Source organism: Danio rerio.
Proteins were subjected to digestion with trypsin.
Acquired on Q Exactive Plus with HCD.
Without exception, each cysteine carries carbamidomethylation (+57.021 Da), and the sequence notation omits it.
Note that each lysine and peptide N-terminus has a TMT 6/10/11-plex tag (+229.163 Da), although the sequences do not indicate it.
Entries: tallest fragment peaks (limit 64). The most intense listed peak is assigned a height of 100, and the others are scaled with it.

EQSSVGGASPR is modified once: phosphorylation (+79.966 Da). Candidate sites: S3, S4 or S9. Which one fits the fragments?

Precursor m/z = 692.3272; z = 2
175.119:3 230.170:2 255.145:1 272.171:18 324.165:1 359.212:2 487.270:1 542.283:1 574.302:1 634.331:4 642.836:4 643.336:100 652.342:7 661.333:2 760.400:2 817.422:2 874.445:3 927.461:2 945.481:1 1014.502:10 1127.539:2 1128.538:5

The location is S9: EQSSVGGAS(+79.97)PR. b5 at 760.400, b6 at 817.422 and b7 at 874.445 can be explained by S9 but not by S4. The ion evidence from b5 at 760.400, b6 at 817.422 and b7 at 874.445 matches a modified S9 and not a modification on S3.

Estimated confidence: 99%
Fragment ions: 175.119 (y1) | 230.170 (intact tag) | 255.145 (y2-NH3) | 272.171 (y2) | 359.212 (b1) | 487.270 (b2) | 574.302 (b3) | 643.336 (precursor-H3PO4++) | 661.333 (b4) | 760.400 (b5) | 817.422 (b6) | 874.445 (b7) | 945.481 (b8) | 1014.502 (b9-H3PO4)